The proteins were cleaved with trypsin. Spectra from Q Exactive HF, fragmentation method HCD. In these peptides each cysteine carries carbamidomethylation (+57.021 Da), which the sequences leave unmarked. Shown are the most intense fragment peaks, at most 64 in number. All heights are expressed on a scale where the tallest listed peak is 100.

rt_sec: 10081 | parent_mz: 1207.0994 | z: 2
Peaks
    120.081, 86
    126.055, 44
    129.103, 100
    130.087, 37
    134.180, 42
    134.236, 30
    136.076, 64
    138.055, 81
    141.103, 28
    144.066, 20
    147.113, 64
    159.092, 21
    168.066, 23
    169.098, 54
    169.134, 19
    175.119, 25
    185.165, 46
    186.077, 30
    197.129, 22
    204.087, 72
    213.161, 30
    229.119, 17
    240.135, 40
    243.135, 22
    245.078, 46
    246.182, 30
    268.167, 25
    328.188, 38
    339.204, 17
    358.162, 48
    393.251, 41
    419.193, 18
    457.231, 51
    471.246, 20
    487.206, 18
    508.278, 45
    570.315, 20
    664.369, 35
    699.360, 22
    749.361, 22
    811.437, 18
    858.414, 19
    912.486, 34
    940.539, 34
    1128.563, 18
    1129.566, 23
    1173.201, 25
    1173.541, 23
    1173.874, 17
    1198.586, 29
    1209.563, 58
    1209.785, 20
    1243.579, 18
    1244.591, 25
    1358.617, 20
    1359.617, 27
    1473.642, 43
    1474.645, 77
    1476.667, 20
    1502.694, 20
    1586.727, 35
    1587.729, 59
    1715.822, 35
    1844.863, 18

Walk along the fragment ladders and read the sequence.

At charge 2+, a precursor m/z of 1207.0994 gives a neutral mass of 2412.184 Da.

y series, C-terminal residue first, counted from water plus a proton (19.018):
y1 147.113: +128.095 = K
y2 246.182: +99.069 = V
y3 393.251: +147.069 = F
y4 508.278: +115.027 = D
y? 664.369: +156.091 = a gap, perhaps R, or G + V
y? 811.437: +147.068 = F
y? 912.486: +101.049 = T
y? 1128.563: +216.077 = a gap, perhaps D + T, or E + S
y? 1243.579: +115.016 = D
y? 1358.617: +115.038 = D
y? 1473.642: +115.025 = D
y? 1586.727: +113.085 = L/I
Last y -> MH+ (whole peptide): 826.46 = unidentified residues

b ladder as read from the N-terminus, with a proton (1.007) as the base:
b2 213.161: +212.154 = a gap, perhaps L/I + V
b3 328.188: +115.027 = D
b4 457.231: +129.043 = E
b5 570.315: +113.084 = L/I
b6 699.360: +129.045 = E
b8 940.539: +241.179 = a gap, perhaps K + L/I

Between the cleavages of b 699.360 and y 1586.727, by the precursor mass: 128.11 = K

From these steps alone: <212.154>DELEKLDDD<216.077>TF<156.091>DFVK. Any L could be I.

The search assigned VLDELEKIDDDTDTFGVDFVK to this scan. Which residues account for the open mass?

The gap of 212.154 is VL, calculated 212.152.
The gap of 216.077 is TD, calculated 216.075.
The gap of 156.091 is GV, calculated 156.090.
The peptide's calculated mass is 2412.158 Da.

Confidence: near certain, 99%
Peak identities:
120.081	Imm-F
129.103	y1-18
130.087	y1-17
147.113	y1
185.165	a2
213.161	b2
246.182	y2
328.188	b3
358.162	int LDE
393.251	y3
419.193	int FGVD
457.231	b4
471.246	int LDEL
487.206	int DELE
508.278	y4
570.315	b5
664.369	y6
699.360	b6
811.437	y7
912.486	y8
940.539	b8
1128.563	y10
1129.566	y10 M+1
1198.586	precursor-17(2+)
1243.579	y11
1244.591	y11 M+1
1358.617	y12
1359.617	y12 M+1
1473.642	y13
1586.727	y14
1587.729	y14 M+1